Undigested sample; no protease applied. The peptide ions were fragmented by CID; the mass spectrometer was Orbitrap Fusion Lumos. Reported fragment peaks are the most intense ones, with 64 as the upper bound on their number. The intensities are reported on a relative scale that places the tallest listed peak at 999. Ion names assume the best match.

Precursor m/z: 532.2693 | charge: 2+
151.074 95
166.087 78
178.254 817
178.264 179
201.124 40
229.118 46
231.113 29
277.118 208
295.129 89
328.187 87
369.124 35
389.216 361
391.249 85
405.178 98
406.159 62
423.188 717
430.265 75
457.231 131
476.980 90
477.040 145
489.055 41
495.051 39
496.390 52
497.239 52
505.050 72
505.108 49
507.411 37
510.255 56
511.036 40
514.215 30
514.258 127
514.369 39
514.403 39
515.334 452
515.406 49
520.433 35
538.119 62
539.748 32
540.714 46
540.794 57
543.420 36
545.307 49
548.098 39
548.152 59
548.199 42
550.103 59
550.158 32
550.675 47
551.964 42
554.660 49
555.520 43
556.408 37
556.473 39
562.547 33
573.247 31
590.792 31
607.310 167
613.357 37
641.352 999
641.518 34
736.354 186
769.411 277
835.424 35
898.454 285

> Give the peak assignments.
y1 +F at 166.087; y2 +E at 295.129; y3 +Q at 423.188; y5 +AL at 607.310; y6 +E at 736.354; y7 +V at 835.424; b2 +DL at 229.118; b3 +V at 328.187; b4 +E at 457.231; b6 +AL at 641.352; b7 +Q at 769.411; b8 +E at 898.454; y2-H2O at 277.118; y3-H2O at 405.178; y3-NH3 at 406.159; b5-H2O at 510.255; a2 at 201.124; a6 at 613.357

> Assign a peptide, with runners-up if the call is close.
DLVEALQEF (0.99)

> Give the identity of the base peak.
That peak, m/z 641.352, is b6: the first 6 residues (DLVEAL), charge 1+.

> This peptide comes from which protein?
Heterogeneous nuclear ribonucleoprotein L (HNRNPL, P14866), residues 117 to 125.

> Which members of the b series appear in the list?
b2, b3, b4, b6, b7 and b8.

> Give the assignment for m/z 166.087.
The ion at m/z 166.087 is y1, corresponding to the last residue (F), charge 1+.